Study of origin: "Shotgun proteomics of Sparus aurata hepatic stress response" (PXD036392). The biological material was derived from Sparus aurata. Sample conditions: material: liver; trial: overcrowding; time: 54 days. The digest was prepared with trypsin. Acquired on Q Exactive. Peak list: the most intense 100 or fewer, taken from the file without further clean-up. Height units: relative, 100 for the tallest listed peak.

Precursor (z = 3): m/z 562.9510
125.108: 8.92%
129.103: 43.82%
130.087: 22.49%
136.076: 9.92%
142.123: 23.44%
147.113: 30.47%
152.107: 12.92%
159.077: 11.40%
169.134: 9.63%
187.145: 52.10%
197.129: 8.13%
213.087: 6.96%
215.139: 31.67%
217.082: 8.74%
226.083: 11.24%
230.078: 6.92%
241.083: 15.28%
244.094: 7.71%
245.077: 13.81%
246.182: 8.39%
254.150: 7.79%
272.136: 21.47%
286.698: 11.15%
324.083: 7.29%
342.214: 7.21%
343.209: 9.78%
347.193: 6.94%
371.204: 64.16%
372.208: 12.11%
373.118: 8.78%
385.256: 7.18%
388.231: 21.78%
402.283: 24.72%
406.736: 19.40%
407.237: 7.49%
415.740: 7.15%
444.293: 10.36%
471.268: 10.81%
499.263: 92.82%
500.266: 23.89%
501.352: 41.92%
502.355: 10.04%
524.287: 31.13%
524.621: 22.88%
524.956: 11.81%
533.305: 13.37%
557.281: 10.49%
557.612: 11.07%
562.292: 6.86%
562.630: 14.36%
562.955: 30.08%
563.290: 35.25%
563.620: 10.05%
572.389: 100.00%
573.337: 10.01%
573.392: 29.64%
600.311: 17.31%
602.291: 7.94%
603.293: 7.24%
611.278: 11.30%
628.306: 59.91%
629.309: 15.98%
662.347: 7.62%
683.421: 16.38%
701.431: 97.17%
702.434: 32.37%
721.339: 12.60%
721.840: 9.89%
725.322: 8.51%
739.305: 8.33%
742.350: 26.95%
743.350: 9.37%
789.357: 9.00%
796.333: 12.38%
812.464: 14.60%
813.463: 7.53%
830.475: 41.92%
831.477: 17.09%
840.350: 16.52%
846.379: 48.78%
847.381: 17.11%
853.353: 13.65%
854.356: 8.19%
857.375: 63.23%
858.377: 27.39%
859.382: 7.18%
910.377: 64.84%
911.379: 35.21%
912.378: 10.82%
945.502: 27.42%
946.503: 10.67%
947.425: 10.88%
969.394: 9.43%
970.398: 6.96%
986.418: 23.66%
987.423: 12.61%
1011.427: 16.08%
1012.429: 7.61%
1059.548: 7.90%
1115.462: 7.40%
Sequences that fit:
1) RDVQENDEEAVRVK [near certain]
PTMs: none
Molecular formula: C68H115N23O27
Precursor mass error: -1.2 ppm
Bonds covered: 12 of 13
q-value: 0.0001
From protein: Proteasome 26S subunit, non-ATPase 11b (PSMD11, A0A671XNT5)
Position in protein: 33-46
Organism: Sparus aurata
Measured neutral mass: 1685.831 Da
Order taken from the database: R1-D2
Explained peaks: y1 at 147.113, y2 at 246.182, y3 at 402.283, y4 at 501.352, y5 at 572.389, y5^2+ at 286.698, y6 at 701.431, y7 at 830.475, y7^2+ at 415.740, y8 at 945.502, y9 at 1059.548, b2 at 272.136, b3 at 371.204, b4 at 499.263, b5 at 628.306, b6 at 742.350, b7 at 857.375, b8 at 986.418, b9 at 1115.462, b12^2+ at 721.339, y1-H2O at 129.103, y1-NH3 at 130.087, y3-NH3 at 385.256, y6-H2O at 683.421, y6-H2O^2+ at 342.214, y7-H2O at 812.464, y7-H2O^2+ at 406.736, b5-NH3 at 611.278, b6-NH3 at 725.322, b7-NH3 at 840.350, b8-NH3 at 969.394, a3 at 343.209, a4 at 471.268, a5 at 600.311, p-NH3^3+ at 557.281, p^3+ at 562.955, internal-DE-CO at 217.082, internal-EN-H2O at 226.083, internal-ND at 230.078, internal-EN at 244.094, internal-DE at 245.077, b3 M+1 at 372.208, y7-H2O^2+ M+1 at 407.237, b4 M+1 at 500.266, y4 M+1 at 502.355, p-NH3^3+ M+1 at 557.612, p^3+ M+1 at 563.290, p^3+ M+2 at 563.620, y5 M+1 at 573.392, b5 M+1 at 629.309, y6 M+1 at 702.434, b12^2+ M+1 at 721.840, b6 M+1 at 743.350, y7-H2O M+1 at 813.463, y7 M+1 at 831.477, b7 M+1 at 858.377, b7 M+2 at 859.382, y8 M+1 at 946.503, b8-NH3 M+1 at 970.398, b8 M+1 at 987.423